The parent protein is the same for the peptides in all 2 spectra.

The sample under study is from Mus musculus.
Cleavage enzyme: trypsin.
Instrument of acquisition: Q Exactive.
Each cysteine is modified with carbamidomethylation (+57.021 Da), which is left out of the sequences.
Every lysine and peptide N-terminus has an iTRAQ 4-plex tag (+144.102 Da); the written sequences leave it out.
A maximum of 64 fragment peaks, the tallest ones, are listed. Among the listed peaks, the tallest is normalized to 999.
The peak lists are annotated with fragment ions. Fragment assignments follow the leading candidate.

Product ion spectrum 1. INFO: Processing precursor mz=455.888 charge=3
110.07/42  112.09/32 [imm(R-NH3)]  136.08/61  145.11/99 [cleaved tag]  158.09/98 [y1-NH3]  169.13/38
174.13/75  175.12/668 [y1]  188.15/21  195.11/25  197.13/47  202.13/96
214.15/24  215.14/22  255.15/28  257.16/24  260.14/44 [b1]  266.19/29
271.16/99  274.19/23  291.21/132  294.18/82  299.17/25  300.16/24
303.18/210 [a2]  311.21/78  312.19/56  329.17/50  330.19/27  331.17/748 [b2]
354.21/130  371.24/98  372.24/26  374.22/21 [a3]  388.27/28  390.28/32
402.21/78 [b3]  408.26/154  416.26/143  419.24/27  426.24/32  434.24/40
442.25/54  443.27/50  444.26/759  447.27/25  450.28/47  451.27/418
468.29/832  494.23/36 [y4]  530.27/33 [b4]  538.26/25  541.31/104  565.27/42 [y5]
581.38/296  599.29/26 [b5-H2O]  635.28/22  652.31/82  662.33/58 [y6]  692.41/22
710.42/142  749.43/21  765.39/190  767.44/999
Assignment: DAAQSSPAFGDR
Estimated probability: 0.99

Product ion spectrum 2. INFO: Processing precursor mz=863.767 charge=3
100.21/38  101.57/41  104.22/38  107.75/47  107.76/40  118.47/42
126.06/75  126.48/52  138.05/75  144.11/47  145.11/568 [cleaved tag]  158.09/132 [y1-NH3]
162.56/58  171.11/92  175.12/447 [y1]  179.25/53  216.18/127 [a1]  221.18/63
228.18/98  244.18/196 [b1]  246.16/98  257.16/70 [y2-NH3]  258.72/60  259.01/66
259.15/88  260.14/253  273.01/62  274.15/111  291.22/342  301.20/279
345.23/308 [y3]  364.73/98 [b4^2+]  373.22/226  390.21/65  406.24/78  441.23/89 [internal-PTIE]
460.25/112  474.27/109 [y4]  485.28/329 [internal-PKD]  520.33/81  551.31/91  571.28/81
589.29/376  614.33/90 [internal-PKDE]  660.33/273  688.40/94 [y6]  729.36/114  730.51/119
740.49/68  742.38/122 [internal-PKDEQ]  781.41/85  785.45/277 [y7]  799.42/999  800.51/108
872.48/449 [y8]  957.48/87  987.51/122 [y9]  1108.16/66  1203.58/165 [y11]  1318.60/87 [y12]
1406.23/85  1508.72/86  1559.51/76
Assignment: VPKDEQGSAADSEDSPTIEAVR
Estimated probability: 0.99

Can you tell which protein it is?
Delta-aminolevulinic acid dehydratase (Alad, P10518).

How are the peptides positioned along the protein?
VPKDEQGSAADSEDSPTIEAVR (85-106), DAAQSSPAFGDR (210-221).

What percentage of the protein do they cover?
34 of 330 residues, which is 10%.